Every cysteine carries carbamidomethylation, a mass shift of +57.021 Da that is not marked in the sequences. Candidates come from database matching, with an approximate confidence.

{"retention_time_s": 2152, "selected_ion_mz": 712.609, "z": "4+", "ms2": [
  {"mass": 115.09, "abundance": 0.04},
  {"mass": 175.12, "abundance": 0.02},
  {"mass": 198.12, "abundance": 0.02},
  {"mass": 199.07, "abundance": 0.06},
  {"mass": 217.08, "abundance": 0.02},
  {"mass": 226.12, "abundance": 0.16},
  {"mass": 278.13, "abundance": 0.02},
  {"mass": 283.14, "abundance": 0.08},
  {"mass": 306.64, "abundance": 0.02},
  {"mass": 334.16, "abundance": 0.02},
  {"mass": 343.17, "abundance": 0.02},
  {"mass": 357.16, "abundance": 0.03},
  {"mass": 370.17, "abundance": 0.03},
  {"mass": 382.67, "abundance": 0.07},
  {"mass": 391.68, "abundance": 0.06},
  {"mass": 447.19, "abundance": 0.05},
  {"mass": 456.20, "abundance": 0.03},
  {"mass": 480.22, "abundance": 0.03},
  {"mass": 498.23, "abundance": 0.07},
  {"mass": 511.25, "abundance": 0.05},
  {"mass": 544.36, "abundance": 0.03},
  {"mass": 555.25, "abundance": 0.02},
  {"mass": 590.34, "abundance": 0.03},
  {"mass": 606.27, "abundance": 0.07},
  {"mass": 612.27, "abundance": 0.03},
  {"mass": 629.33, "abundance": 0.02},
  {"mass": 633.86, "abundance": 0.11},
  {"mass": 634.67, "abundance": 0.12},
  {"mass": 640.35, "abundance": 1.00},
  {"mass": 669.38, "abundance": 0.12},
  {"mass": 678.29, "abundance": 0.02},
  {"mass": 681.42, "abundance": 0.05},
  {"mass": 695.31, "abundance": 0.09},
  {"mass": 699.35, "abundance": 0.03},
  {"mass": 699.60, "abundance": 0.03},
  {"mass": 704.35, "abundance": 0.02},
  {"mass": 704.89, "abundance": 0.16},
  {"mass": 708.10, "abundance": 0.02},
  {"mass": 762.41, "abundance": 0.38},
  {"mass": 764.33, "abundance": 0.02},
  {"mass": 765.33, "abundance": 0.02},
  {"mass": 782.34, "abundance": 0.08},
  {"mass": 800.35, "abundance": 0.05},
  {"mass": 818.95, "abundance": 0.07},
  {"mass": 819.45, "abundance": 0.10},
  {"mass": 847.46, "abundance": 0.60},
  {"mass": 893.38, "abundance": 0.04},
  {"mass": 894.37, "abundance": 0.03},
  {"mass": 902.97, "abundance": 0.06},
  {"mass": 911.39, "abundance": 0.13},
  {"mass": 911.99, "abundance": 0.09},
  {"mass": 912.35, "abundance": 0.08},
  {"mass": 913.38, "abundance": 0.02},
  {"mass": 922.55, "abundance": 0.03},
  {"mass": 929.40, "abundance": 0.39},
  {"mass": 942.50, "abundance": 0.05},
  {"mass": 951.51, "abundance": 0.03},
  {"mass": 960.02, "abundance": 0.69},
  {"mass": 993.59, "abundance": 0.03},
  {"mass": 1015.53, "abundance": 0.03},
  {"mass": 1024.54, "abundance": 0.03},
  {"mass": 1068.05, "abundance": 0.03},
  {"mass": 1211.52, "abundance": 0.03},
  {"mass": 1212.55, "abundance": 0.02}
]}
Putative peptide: PGGASQGGTSEPQGLDAASWAQIHQKLR (very strong, 98%)
Mods: none
Chemical formula: C121H191N39O41
Intensity explained: 82%
Neutral mass: 2846.407 Da
Peak assignments: 640.35 = y17^3, 960.02 = y17^2, 847.46 = y15^2, 929.40 = b11, 762.41 = y13^2, 704.89 = y12^2, 226.12 = internal-PQ, 911.39 = b11-H2O, 669.38 = y11^2, 633.86 = y10^2, 819.45 = y14^2+i, 695.31 = b9-H2O, 782.34 = b10-H2O, 283.14 = b4, 498.23 = b6, 818.95 = y14^2, 902.97 = y16-NH3^2, 199.07 = internal-SE-H2O, 800.35 = b10, 511.25 = internal-PQGLD, 681.42 = y5, 951.51 = y17-NH3^2, 590.34 = y9^2, 1024.54 = y18^2, 370.17 = b5, 1068.05 = y19^2, 922.55 = y7, 993.59 = y8, 544.36 = y4, 1015.53 = y18-H2O^2, 612.27 = b8, 1211.52 = b14, 480.22 = b6-H2O, 198.12 = internal-PQ-CO, 217.08 = internal-SE, 708.10 = parent-H2O^4, 555.25 = b7, 175.12 = y1

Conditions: Sample conditions: run type: standard. The peptide ions were fragmented by HCD. The peptides are synthetic standards.